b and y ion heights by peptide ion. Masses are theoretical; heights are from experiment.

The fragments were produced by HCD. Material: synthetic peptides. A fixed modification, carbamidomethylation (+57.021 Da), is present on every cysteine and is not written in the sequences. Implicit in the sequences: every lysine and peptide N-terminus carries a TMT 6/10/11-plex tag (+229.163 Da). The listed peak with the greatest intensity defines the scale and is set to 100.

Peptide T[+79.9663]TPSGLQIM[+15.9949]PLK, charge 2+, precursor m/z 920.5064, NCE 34
    x: 376.276; h: 54; id: y1
    x: 411.184; h: 37; id: b1
    x: 489.360; h: 4; id: y2
    x: 512.232; h: 12; id: b2
    x: 586.413; h: 100; id: y3
    x: 664.894; h: 3; id: y10++
    x: 696.317; h: 1; id: b4
    x: 733.448; h: 13; id: y4
    x: 753.338; h: 3; id: b5
    x: 846.532; h: 5; id: y5
    x: 866.422; h: 5; id: b6
    x: 974.591; h: 4; id: y6
    x: 994.481; h: 6; id: b7
    x: 1087.675; h: 1; id: y7
    x: 1107.565; h: 4; id: b8
    x: 1144.696; h: 2; id: y8
    x: 1231.728; h: 1; id: y9
    x: 1254.600; h: 1; id: b9
    x: 1328.781; h: 8; id: y10
    x: 1429.829; h: 3; id: y11

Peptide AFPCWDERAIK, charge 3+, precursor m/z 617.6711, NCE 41
    x: 301.207; h: 66; id: b1
    x: 358.753; h: 24; id: y4++
    x: 376.276; h: 51; id: y1
    x: 423.274; h: 100; id: y5++
    x: 448.276; h: 78; id: b2
    x: 480.787; h: 2; id: y6++
    x: 489.360; h: 24; id: y2
    x: 545.328; h: 3; id: b3
    x: 560.397; h: 34; id: y3
    x: 573.827; h: 2; id: y7++
    x: 646.308; h: 4; id: b8++
    x: 653.842; h: 2; id: y8++
    x: 681.827; h: 1; id: b9++
    x: 702.369; h: 20; id: y9++
    x: 705.359; h: 17; id: b4
    x: 716.498; h: 1; id: y4
    x: 775.903; h: 9; id: y10++
    x: 845.541; h: 4; id: y5
    x: 891.438; h: 2; id: b5
    x: 960.568; h: 1; id: y6
    x: 1006.465; h: 15; id: b6
    x: 1135.508; h: 2; id: b7
    x: 1146.647; h: 1; id: y7
    x: 1306.677; h: 2; id: y8
    x: 1403.730; h: 4; id: y9

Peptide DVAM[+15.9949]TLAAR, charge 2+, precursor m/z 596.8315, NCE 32
    x: 175.119; h: 100; id: y1
    x: 345.197; h: 75; id: b1
    x: 430.277; h: 38; id: y4
    x: 444.266; h: 38; id: b2
    x: 515.303; h: 38; id: b3
    x: 531.325; h: 12; id: y5
    x: 662.338; h: 12; id: b4
    x: 763.386; h: 25; id: b5
    x: 848.466; h: 12; id: y8
    x: 876.470; h: 12; id: b6
    x: 947.507; h: 25; id: b7
    x: 1018.544; h: 12; id: b8

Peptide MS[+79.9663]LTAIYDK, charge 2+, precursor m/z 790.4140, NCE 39
    x: 361.211; h: 37; id: b1
    x: 376.276; h: 100; id: y1
    x: 491.303; h: 17; id: y2
    x: 528.209; h: 3; id: b2
    x: 654.366; h: 25; id: y3
    x: 767.450; h: 10; id: y4
    x: 838.487; h: 10; id: y5
    x: 926.462; h: 1; id: b6
    x: 939.535; h: 8; id: y6
    x: 1052.619; h: 5; id: y7

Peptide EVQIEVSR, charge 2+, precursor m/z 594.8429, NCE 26
    x: 175.119; h: 48; id: y1
    x: 262.151; h: 5; id: y2
    x: 359.213; h: 34; id: b1
    x: 361.219; h: 72; id: y3
    x: 458.281; h: 23; id: b2
    x: 603.346; h: 9; id: y5
    x: 699.424; h: 25; id: b4
    x: 731.405; h: 17; id: y6
    x: 828.466; h: 100; id: b5
    x: 830.473; h: 42; id: y7
    x: 927.535; h: 36; id: b6
    x: 1014.567; h: 31; id: b7

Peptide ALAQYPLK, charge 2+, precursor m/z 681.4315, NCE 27
    x: 301.207; h: 49; id: b1
    x: 376.276; h: 37; id: y1
    x: 414.291; h: 43; id: b2
    x: 485.328; h: 38; id: b3
    x: 489.360; h: 5; id: y2
    x: 586.413; h: 100; id: y3
    x: 613.387; h: 50; id: b4
    x: 749.476; h: 49; id: y4
    x: 776.450; h: 47; id: b5
    x: 877.534; h: 16; id: y5
    x: 948.572; h: 18; id: y6
    x: 986.587; h: 8; id: b7
    x: 1061.656; h: 13; id: y7

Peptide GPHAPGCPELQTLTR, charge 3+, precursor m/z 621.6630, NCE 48
    x: 175.119; h: 27; id: y1
    x: 261.155; h: 49; id: b3++
    x: 276.167; h: 7; id: y2
    x: 287.192; h: 100; id: b1
    x: 296.674; h: 10; id: b4++
    x: 345.200; h: 2; id: b5++
    x: 373.711; h: 4; id: b6++
    x: 384.244; h: 42; id: b2
    x: 389.251; h: 5; id: y3
    x: 490.298; h: 8; id: y4
    x: 521.303; h: 56; id: b3
    x: 592.340; h: 15; id: b4
    x: 618.357; h: 5; id: y5
    x: 731.441; h: 8; id: y6
    x: 746.415; h: 2; id: b6
    x: 860.484; h: 3; id: y7
    x: 957.536; h: 7; id: y8
    x: 1174.589; h: 1; id: y10

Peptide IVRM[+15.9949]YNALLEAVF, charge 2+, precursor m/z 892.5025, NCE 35
    x: 166.086; h: 10; id: y1
    x: 265.155; h: 11; id: y2
    x: 343.254; h: 7; id: b1
    x: 442.323; h: 3; id: b2
    x: 511.786; h: 5; id: b6++
    x: 547.305; h: 20; id: b7++
    x: 598.424; h: 2; id: b3
    x: 603.847; h: 48; id: b8++
    x: 660.389; h: 38; id: b9++
    x: 724.910; h: 100; id: b10++
    x: 760.429; h: 43; id: b11++
    x: 809.963; h: 5; id: b12++
    x: 1093.603; h: 3; id: b7
    x: 1206.687; h: 5; id: b8
    x: 1319.771; h: 2; id: b9
    x: 1448.813; h: 3; id: b10
    x: 1519.850; h: 2; id: b11